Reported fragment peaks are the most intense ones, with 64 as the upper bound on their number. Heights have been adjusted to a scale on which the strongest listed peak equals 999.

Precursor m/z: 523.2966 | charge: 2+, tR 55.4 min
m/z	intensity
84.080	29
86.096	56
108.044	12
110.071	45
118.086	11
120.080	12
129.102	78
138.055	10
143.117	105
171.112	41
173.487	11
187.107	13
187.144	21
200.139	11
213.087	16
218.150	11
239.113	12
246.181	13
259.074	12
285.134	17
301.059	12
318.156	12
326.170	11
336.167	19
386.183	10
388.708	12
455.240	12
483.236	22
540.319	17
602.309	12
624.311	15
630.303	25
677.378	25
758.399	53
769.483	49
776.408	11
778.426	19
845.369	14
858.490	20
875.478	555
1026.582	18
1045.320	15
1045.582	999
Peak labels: 84.080 -> imm. K-NH3, 110.071 -> imm. H, 118.086 -> y1, 120.080 -> imm. F, 143.117 -> a2, 171.112 -> b2, 246.181 -> y2, 318.156 -> internal-PTH-H2O, 336.167 -> internal-PTH, 386.183 -> internal-THF, 483.236 -> internal-PTHF, 540.319 -> y4, 630.303 -> internal-PTHFF, 677.378 -> y5, 758.399 -> internal-PTHFFK, 778.426 -> y6, 875.478 -> y7, 1045.582 -> parent
Sequence: AVPTHFFKV [99%]
PTMs: none
Calculated mass: 1044.5757 Da
Precursor mass error: +2.9 ppm
Protein: Endonuclease G, mitochondrial (ENDOG, Q14249)
Taxon: Homo sapiens

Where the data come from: Derived from Homo sapiens. There was no protease digestion in this experiment. The instrument in this experiment was Orbitrap Fusion.